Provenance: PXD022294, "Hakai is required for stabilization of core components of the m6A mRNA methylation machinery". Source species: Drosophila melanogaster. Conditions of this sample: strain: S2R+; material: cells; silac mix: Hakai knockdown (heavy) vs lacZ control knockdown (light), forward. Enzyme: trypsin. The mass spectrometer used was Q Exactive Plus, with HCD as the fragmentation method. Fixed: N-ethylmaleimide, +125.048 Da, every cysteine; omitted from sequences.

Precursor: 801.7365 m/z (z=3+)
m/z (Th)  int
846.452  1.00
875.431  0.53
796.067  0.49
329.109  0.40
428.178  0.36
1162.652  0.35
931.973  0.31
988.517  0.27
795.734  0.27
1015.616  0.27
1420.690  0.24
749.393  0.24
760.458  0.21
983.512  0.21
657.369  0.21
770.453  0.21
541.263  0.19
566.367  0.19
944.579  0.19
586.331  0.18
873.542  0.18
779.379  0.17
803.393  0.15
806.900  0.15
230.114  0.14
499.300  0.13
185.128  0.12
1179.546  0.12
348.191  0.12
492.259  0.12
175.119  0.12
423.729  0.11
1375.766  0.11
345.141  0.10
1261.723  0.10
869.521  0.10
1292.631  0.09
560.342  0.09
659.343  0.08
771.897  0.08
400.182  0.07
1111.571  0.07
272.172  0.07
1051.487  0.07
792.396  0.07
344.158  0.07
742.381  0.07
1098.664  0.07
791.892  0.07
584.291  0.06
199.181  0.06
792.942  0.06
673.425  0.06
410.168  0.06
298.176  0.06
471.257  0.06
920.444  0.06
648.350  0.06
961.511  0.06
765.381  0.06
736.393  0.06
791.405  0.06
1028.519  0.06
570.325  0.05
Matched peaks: y1+ (175.12) | y6+ (648.35) | y7+ (749.39) | y8+ (846.45) | y8++ (423.73) | y9+ (983.51) | y9++ (492.26) | y10+ (1111.57) | y13++ (742.38) | y14++ (806.90) | y15++ (875.43) | y16++ (931.97) | y17++ (988.52) | b3+ (329.11) | b4+ (428.18) | b5+ (541.26) | b7+ (791.41) | b8+ (920.44) | b9+ (1051.49) | b10+ (1179.55) | b11+ (1292.63) | b12+ (1420.69) | b13++ (779.38) | b4-H2O+ (410.17) | a4+ (400.18) | parent-H2O+++ (795.73) | parent-NH3+++ (796.07) | int(IA) (185.13)
Ranking:
1. [+42.0106]-DGNVLLHEMQIQHPTASMIAR - 50%
2. something unlisted - 50%
Observed mass: 2402.188 Da